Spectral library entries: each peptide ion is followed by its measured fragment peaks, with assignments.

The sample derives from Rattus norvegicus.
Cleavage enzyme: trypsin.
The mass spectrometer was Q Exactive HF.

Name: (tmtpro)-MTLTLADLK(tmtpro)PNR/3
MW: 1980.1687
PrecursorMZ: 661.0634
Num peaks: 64
110.0712 37
120.0808 20
136.0757 41
159.0917 6
175.1190 25 y1
230.1702 19
233.1803 7
305.2146 20 whole tag
323.2250 25
348.2567 6
388.2891 12
432.2027 6
436.2547 8 b1
440.2833 6
451.3201 53
513.3107 10
538.3521 13
548.3004 56
563.2435 7
564.4041 25
592.2681 11
633.3867 7
650.3873 8 b3
677.4880 13
701.4155 9
704.3896 9
747.3946 11
751.4361 8 b4
765.4053 9
771.4225 12
771.4640 6
776.4830 9
778.3688 15
792.4243 10
818.4337 9
819.4233 6
836.4428 13
891.4526 11
931.6013 30 y5
1046.6283 8 y6
1050.5829 15 b7
1059.6132 7
1117.6675 12 y7
1158.6812 7
1230.7504 11 y8
1271.7223 6
1331.7991 11 y9
1341.7416 6
1359.7554 11
1430.7922 11
1529.7723 8
1545.9301 18 y11
1595.9727 9 b9
1649.8981 7
1658.9067 9
1660.9069 9
1666.9325 9
1670.9414 11
1672.9390 8
1713.8969 14
1807.0360 15
1820.0404 54
1825.0569 96
1981.1704 100 prec
Est. probability: 99%

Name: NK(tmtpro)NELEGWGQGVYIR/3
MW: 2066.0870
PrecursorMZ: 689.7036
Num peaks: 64
110.0712 10
120.0807 7
136.0757 6 imm(Y)
159.0916 28 imm(W)
175.1189 20 y1
186.0872 4 int(GQ)
194.6475 8
215.1389 5 int(EL-CO)
216.0979 6 int(NE-CO)
216.1126 4 int(GW-CO)
226.0821 10 int(NE-H2O)
230.1702 5
243.1339 5 int(EL)
244.0928 16 int(NE)
244.1081 6 int(GW)
249.1597 4
288.2030 5 y2
305.2144 20 whole tag
323.2249 9
357.1768 5 int(NEL)
388.2879 26
451.2663 12 y3
451.3200 12
461.3044 9
519.3573 5 a2
530.3254 5 b2-NH3
547.3523 89 b2
588.3787 4
607.3563 28 y5
627.3408 6
644.3686 12 b3-NH3
650.3315 4
661.3955 29 b3
676.3947 7 int(K(tmtpro)NE)
686.3793 11
703.4058 4
704.3904 8
718.3879 4 y6-NH3
721.3683 11
735.4141 16 y6
756.3837 3
762.4430 8 a4
773.4103 10 b4-NH3
775.4094 8 y7-NH3
790.4374 43 b4
792.4359 96 y7
834.4524 5
858.5002 6
867.4706 4
875.5266 4 a5
903.5242 6 b5
903.5315 4
905.4880 3
961.4874 4 y8-NH3
978.5155 29 y8
1018.5106 5 y9-NH3
1032.5654 6 b6
1035.5370 100 y9
1089.5859 7 b7
1146.5665 16 y10-H2O
1164.5789 79 y10
1277.6644 32 y11
1406.7065 5 y12
2068.1274 4
Est. probability: 99%